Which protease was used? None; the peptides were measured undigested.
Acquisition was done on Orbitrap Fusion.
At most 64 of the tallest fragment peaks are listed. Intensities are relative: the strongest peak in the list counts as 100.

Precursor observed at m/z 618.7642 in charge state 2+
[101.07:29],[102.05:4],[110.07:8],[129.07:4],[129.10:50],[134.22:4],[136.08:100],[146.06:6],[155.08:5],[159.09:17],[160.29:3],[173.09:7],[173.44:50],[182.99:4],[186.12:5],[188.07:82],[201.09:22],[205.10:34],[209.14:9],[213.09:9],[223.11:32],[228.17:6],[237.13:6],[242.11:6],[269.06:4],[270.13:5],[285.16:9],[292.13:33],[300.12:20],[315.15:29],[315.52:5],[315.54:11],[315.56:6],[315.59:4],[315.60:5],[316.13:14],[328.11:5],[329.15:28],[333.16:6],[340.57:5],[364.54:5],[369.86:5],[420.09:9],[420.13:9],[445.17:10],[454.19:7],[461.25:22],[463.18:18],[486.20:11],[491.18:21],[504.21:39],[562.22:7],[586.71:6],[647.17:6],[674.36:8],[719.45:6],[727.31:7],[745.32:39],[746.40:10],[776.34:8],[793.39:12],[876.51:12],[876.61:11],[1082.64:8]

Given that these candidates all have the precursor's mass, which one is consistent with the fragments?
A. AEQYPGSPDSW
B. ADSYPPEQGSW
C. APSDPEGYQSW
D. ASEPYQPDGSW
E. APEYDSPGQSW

A

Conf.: 99%
What each peak is:
- 205.10: y1
- 292.13: y2
- 504.21: y4
- 745.32: y7
- 201.09: b2
- 329.15: b3
- 486.20: y4-H2O
- 727.31: y7-H2O
- 173.09: a2
- 242.11: internal-PGS
- 300.12: internal-SPD
- 454.19: internal-PGSPD
- 101.07: immonium Q
- 102.05: immonium E
- 136.08: immonium Y
- 159.09: immonium W